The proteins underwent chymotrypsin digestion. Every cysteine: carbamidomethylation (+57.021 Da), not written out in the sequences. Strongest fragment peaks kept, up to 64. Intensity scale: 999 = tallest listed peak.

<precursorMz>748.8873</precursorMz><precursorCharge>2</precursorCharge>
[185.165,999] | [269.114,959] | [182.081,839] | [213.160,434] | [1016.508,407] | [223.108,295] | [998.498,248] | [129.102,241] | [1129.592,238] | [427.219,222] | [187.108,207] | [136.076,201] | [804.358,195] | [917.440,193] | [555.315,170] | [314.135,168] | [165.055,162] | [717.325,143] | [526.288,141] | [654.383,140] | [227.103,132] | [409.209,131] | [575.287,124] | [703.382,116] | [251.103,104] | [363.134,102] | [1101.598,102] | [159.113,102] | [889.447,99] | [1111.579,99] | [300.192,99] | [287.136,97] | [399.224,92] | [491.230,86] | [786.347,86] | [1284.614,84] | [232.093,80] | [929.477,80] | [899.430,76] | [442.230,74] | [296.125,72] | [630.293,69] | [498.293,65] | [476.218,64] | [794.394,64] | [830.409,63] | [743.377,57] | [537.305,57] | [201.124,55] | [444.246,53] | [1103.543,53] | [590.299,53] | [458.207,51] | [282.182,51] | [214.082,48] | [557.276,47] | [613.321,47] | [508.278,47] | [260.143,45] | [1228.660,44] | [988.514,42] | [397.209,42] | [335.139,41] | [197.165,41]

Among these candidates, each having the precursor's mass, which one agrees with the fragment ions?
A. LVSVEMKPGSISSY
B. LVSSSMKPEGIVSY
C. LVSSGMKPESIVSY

Option C. The b and y ions that match come to 6 for A, 8 for B and 13 for C.

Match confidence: 99%
Assignments:
y1 182.081
y2 269.114
y7 794.394
y12 1284.614
b2 213.160
b3 300.192
b5 444.246
b6 575.287
b7 703.382
b9 929.477
b10 1016.508
b11 1129.592
b12 1228.660
y2-H2O 251.103
b3-H2O 282.182
b6-H2O 557.276
b10-H2O 998.498
b11-H2O 1111.579
a2 185.165
a10 988.514
a11 1101.598
internal VS-CO 159.113
internal VS 187.108
internal SI 201.124
internal SSG-H2O 214.082
internal PE 227.103
internal SSG 232.093
internal MK 260.143
internal PES-H2O 296.125
internal PES 314.135
internal SSGM 363.134
internal PESI 427.219
internal KPES 442.230
internal PESIV 526.288
internal PESIVS 613.321
imm. Y 136.076